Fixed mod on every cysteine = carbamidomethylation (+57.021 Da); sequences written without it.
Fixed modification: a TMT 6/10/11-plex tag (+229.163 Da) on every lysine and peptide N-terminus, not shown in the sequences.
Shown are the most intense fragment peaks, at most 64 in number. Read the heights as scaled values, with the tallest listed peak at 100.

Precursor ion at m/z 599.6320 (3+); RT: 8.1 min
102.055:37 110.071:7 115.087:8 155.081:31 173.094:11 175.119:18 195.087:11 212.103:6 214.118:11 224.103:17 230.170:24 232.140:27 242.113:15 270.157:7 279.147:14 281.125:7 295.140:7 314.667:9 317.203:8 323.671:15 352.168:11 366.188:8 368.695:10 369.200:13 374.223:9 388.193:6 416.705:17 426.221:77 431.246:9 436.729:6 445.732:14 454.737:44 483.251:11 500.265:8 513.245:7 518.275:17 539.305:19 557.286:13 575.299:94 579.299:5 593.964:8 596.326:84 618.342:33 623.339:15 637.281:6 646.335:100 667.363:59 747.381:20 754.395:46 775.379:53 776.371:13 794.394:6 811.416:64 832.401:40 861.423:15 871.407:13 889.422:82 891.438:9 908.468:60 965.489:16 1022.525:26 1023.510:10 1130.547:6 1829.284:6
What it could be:
  SGGSGAEGGPGSAGIGHGR (near certain, 99%)
Chemical formula: C69[13C]4H118N25[15N]O27 | Precursor error: -1.3 ppm | Explained intensity: 86% | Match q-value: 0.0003 | Species: Gallus gallus | Neutral mass: 1795.874 Da | Order not fixed by the main ion series: none
Peak annotations:
| m/z | ion |
|---|---|
| 175.12 | y1 |
| 232.14 | y2 |
| 369.20 | y3 |
| 426.22 | y4 |
| 539.31 | y5 |
| 270.16 | y5 2+ |
| 596.33 | y6 |
| 667.36 | y7 |
| 754.40 | y8 |
| 811.42 | y9 |
| 908.47 | y10 |
| 454.74 | y10 2+ |
| 965.49 | y11 |
| 483.25 | y11 2+ |
| 317.20 | b1 |
| 374.22 | b2 |
| 431.25 | b3 |
| 518.28 | b4 |
| 575.30 | b5 |
| 646.34 | b6 |
| 775.38 | b7 |
| 832.40 | b8 |
| 889.42 | b9 |
| 352.17 | y3-NH3 |
| 579.30 | y6-NH3 |
| 368.70 | y8-H2O 2+ |
| 794.39 | y9-NH3 |
| 891.44 | y10-NH3 |
| 445.73 | y10-H2O 2+ |
| 500.27 | b4-H2O |
| 557.29 | b5-H2O |
| 871.41 | b9-H2O |
| 618.34 | a6 |
| 747.38 | a7 |
| 861.42 | a9 |
| 593.96 | precursor-NH3 3+ |
| 155.08 | internal GP |
| 195.09 | internal GH |
| 212.10 | internal GGP |
| 224.10 | internal PGS-H2O |
| 242.11 | internal PGS |
| 102.06 | Imm-E |
| 110.07 | Imm-H |
| 230.17 | cleaved tag |

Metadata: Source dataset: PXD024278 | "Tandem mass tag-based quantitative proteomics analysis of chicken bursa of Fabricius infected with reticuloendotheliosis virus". The biological material was derived from Gallus gallus. Sample conditions: strain: specific-pathogen-free chicken; material: bursa of Fabricius; fraction: 8. Enzyme used for proteolysis: trypsin. The instrument was Q Exactive Plus, and the fragmentation method was HCD.